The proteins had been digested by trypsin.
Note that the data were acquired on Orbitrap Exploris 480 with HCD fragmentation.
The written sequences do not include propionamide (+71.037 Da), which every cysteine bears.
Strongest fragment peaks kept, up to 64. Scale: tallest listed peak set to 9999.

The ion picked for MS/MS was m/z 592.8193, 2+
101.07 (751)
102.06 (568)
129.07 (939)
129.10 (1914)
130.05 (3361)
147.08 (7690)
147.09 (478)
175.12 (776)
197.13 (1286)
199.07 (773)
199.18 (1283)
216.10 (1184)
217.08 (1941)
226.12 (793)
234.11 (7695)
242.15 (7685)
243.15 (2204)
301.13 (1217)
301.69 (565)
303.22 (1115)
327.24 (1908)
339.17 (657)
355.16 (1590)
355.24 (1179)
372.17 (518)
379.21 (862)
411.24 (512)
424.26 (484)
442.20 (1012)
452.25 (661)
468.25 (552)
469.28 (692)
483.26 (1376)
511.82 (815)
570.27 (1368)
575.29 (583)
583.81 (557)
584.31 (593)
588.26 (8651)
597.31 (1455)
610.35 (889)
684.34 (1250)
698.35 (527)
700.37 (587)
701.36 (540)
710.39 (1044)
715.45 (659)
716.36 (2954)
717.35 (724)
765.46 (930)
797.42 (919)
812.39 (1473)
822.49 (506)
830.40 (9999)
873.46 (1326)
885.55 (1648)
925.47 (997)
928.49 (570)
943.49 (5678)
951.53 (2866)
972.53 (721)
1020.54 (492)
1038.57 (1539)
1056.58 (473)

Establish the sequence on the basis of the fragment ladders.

Precursor at m/z 592.8193 and 2+, hence neutral mass 1183.624 Da.

y ladder, read from the C-terminal end, beginning with water plus a proton (19.018):
y1 147.08: +128.06 = Q
y2 234.11: +87.03 = S
y? 588.26: +354.15 = an open gap
y? 716.36: +128.10 = K
y? 830.40: +114.04 = N
y? 943.49: +113.09 = L/I
y? 1056.58: +113.09 = L/I
MH+ minus the last y ion: 128.05 = a gap that may be Q, or A + G (this step gives no order)

From the N-terminus, the b series, with one proton (1.007) as its origin:
b? 129.07: +128.06 = a gap that may be Q, or A + G (this step gives no order)
b? 242.15: +113.08 = L/I
b? 355.24: +113.09 = L/I
b? 469.28: +114.04 = N
b? 765.46: +296.18 = an open gap
b? 822.49: +57.03 = G
b? 951.53: +129.04 = E
b? 1038.57: +87.04 = S
Subtracting water and the last b ion from MH+: 128.05 = Q

Across the two ladders, b 765.46 to the complement of y 588.26: 168.08 = a gap that may be A + P (this step gives no order)

That gives <gap 128.06>LLNK<gap 168.08>GESQ; these steps do not settle the rest. Each L may be isoleucine.

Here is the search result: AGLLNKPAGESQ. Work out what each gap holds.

128.06 Da is AG, whose residues add up to 128.059.
168.08 Da is PA, whose residues add up to 168.090.
Its calculated mass is 1183.620 Da, and the precursor gives 1183.624.

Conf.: 99%
Fragment ions: [(101.07, "a2"), (102.06, "imm(E)"), (129.07, "b2"), (130.05, "y1-NH3"), (147.08, "y1"), (216.10, "y2-H2O"), (217.08, "y2-NH3"), (226.12, "internal PAG"), (234.11, "y2"), (242.15, "b3"), (243.15, "internal NK"), (327.24, "a4"), (355.16, "internal PAGE"), (355.24, "b4"), (411.24, "internal NKPA"), (442.20, "internal PAGES"), (452.25, "b5-NH3"), (469.28, "b5"), (583.81, "p-H2O++"), (584.31, "p-NH3++"), (588.26, "y6"), (698.35, "y7-H2O"), (716.36, "y7"), (765.46, "b8"), (812.39, "y8-H2O"), (822.49, "b9"), (830.40, "y8"), (943.49, "y9"), (951.53, "b10"), (1020.54, "b11-H2O"), (1038.57, "b11"), (1056.58, "y10")]